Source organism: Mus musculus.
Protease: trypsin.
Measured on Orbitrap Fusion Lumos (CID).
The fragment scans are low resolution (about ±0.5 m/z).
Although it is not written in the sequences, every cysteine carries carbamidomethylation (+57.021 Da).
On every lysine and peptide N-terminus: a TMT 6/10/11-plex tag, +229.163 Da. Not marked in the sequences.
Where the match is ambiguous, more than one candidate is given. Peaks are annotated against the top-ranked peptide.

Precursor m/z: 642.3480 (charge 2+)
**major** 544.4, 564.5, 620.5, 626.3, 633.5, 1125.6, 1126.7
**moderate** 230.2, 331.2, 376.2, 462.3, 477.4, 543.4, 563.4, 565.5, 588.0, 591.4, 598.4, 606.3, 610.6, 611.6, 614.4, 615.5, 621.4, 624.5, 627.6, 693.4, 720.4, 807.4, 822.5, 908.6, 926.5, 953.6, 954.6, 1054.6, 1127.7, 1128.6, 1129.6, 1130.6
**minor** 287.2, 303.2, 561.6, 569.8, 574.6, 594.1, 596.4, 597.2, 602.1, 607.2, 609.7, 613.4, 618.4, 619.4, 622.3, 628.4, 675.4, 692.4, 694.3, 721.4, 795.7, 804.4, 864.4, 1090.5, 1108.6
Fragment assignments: 303.2 a1 | 331.2 b1 | 376.2 y1 | 462.3 b2 | 477.4 y2 | 563.4 a3 | 564.5 y3 | 565.5 y3 iso1 | 591.4 b3 | 633.5 prec-H2O++ | 675.4 y4-H2O | 692.4 a4 | 693.4 y4 | 694.3 y4 iso1 | 720.4 b4 | 721.4 b4 iso1 | 804.4 y5-H2O | 807.4 b5 | 822.5 y5 | 908.6 b6 | 953.6 y6 | 954.6 y6 iso1
Peptide: TMEESTK
Match confidence: very strong
Modifications: only the fixed ones | Molecular formula: C48[13C]8H96N10[15N]2O19S | Monoisotopic mass: 1282.6844 Da | Share of listed intensity explained: 37% | Backbone bonds with an ion: 6 of 6 | Protein: La-related protein 7 (Larp7, Q05CL8) | Neutral mass: 1282.681 Da